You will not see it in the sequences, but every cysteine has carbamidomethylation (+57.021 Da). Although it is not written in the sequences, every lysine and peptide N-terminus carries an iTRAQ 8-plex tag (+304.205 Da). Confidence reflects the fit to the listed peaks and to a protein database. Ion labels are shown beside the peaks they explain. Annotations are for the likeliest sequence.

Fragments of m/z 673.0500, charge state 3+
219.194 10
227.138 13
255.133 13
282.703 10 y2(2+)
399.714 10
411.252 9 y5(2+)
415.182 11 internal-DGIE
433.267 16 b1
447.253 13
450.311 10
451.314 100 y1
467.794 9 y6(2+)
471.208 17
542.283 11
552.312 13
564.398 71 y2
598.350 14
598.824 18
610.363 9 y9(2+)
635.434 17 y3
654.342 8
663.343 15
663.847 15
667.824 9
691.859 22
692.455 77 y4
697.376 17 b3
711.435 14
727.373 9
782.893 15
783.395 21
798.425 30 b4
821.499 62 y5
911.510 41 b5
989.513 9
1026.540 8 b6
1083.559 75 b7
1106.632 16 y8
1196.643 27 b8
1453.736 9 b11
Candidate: QTYTLDGIEGALK
Match probability: 99%
Modifications: only the fixed ones
Chemical formula: C76[13C]14H149N21[15N]2O28
Error: -3.5 ppm
Cleavages seen: 11 of 12
Precursor neutral mass: 2016.128 Da
Order not fixed by the main ion series: T2-Y3

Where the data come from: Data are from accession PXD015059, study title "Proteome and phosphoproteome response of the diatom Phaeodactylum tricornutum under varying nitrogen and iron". The sample comes from Phaeodactylum tricornutum. The sample: material: cells. Digest: trypsin. Instrument: LTQ Orbitrap Velos.